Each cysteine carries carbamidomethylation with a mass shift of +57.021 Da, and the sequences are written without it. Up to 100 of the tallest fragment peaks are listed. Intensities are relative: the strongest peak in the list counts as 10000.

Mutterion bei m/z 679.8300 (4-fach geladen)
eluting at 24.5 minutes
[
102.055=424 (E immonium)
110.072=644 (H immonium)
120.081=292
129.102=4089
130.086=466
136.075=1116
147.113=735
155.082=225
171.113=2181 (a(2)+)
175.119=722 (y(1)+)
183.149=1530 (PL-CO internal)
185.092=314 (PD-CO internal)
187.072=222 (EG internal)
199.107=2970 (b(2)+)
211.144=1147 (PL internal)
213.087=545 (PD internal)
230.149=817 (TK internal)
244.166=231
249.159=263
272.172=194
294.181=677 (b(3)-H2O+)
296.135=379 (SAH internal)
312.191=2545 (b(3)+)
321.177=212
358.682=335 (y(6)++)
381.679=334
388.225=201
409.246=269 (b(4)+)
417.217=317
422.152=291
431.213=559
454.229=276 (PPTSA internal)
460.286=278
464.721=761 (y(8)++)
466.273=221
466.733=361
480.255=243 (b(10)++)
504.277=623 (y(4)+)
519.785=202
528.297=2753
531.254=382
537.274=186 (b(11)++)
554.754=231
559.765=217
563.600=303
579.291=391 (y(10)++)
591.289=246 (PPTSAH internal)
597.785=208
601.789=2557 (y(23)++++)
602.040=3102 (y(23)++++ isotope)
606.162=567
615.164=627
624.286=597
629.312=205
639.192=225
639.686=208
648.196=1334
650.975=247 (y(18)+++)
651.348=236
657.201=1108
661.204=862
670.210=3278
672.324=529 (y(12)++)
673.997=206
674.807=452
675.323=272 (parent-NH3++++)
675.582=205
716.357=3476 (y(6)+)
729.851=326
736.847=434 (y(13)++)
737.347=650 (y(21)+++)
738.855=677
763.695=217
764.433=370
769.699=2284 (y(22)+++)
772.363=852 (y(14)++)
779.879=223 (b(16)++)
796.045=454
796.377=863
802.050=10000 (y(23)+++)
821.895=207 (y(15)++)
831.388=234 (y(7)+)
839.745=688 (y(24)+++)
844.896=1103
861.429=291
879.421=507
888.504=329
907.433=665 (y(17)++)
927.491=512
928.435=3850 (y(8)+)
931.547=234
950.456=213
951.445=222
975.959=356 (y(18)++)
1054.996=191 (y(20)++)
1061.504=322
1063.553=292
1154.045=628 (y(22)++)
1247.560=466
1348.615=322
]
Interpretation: TPLPPTSAHGNVAEGETKPDPDVTER with an M+1 precursor
Probability: 90%
Chemical formula: C115H183N33O43; Calculated monoisotopic mass: 2714.3148 Da; Backbone bonds with an ion: 18 of 25; Protein: Hemopexin (HPX, P02790); Location: 24-49; Observed mass: 2715.291 Da (M+1 peak); Stretches of unproven order: T1-P2, S7-A8, G15-E16, T17-K18, P21-D22, V23-E25

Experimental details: In terms of species, the sample is from Homo sapiens. Sample details: material: blood plasma; clinical group: obesity; extract: undepleted plasma digest. The method of fragmentation was HCD.